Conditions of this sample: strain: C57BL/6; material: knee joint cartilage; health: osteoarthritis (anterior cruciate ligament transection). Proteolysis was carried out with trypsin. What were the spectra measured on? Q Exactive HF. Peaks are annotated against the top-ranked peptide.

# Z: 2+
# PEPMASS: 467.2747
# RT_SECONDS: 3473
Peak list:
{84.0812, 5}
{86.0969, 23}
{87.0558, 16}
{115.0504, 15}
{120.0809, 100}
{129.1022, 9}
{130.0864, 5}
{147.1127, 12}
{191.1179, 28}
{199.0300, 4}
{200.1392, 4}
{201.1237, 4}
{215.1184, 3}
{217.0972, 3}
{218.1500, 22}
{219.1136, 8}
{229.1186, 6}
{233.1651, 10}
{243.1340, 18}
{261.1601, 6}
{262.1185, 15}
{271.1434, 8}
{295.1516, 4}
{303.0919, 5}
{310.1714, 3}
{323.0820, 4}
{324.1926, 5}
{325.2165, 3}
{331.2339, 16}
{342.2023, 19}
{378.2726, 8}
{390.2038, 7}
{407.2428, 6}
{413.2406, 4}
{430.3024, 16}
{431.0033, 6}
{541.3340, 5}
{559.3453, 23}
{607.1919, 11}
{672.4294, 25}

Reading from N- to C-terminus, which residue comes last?
K (lysine).

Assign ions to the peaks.
y1+ (147.1127), y2+ (218.1500), y3+ (331.2339), y4+ (430.3024), y5+ (559.3453), y6+ (672.4294), b1+ (115.0504), b2+ (262.1185), y1-H2O+ (129.1022), y1-NH3+ (130.0864), y2-H2O+ (200.1392), y2-NH3+ (201.1237), y5-H2O+ (541.3340), a1+ (87.0558), int EV (229.1186), int FL-CO (233.1651), int LE (243.1340), int FL (261.1601), int LEV-H2O (324.1926), int LEV (342.2023), int FLE (390.2038), int EVLA (413.2406), immonium K-NH3 (84.0812), immonium L/I (86.0969), immonium F (120.0809)

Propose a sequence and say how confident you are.
[+43.0058]-AFLEVLAK (probable, 85%)

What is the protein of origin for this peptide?
Collagen alpha-1(XII) chain (Col12a1, Q60847), residues 461 to 468.

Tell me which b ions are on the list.
b1 and b2.

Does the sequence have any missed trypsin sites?
Count: 0.

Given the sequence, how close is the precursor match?
Calculated m/z: 467.2738; error: +1.9 ppm.